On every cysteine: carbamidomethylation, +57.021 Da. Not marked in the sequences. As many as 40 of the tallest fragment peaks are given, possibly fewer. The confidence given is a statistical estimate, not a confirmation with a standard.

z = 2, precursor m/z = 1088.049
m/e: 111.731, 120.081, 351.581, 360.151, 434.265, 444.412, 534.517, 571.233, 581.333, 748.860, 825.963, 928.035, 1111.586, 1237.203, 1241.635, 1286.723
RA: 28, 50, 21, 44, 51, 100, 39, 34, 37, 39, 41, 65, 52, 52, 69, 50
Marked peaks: y4 = 434.265; y5 +F = 581.333; y11 = 1111.586; b4 = 360.151; b6-NH3 = 571.233; imm F = 120.081
Possible identities: {"TSGNIDSIFETAASTVFSSLK": "60%"}

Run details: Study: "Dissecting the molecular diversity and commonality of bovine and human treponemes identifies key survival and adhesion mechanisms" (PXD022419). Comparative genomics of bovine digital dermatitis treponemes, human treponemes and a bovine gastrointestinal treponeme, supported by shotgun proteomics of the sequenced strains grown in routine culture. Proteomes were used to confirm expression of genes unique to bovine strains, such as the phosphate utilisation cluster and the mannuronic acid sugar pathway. Recorded for this sample: material: cell pellet. enzyme=trypsin. The instrument in this experiment was Q Exactive.